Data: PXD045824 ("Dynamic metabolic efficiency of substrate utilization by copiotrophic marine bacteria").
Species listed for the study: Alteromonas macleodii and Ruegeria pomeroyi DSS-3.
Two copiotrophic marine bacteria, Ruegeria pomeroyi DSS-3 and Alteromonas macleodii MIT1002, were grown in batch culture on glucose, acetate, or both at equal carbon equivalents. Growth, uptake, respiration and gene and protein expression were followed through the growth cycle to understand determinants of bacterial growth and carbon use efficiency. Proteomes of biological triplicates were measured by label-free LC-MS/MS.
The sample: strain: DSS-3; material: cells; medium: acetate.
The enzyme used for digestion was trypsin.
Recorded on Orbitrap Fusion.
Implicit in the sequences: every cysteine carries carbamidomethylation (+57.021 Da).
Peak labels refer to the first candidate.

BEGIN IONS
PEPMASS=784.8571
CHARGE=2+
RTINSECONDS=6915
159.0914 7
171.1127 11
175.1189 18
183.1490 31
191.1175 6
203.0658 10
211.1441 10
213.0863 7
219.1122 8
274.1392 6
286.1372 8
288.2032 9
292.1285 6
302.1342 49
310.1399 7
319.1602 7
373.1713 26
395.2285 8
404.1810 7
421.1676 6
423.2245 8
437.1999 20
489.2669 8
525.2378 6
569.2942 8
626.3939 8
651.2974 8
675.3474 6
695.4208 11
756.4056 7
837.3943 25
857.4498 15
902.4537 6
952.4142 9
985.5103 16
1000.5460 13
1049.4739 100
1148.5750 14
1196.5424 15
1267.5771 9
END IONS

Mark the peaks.
- 1049.4739: y9
- 302.1342: b3
- 373.1713: b4
- 837.3943: y7
- 437.1999: y3
- 175.1189: y1
- 1196.5424: y10
- 171.1127: internal-VA
- 203.0658: b2
- 1267.5771: y11
- 952.4142: y8
- 651.2974: y5
- 219.1122: internal-AF
- 286.1372: internal-DVA
- 213.0863: internal-PD
- 191.1175: internal-AF-CO
- 525.2378: y9++
- 274.1392: a3

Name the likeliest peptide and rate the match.
SDVAFPDSVVDMMR
Confidence in the match: 0.99
Other possibilities: none in contention

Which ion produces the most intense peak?
Peak at m/z 1049.4739, assigned y9: the last 9 residues (PDSVVDMMR), charge 1+.

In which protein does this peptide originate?
Pyruvate carboxylase (pyc, Q5LU87, Ruegeria pomeroyi), residues 902 to 915.

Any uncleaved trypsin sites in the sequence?
None present.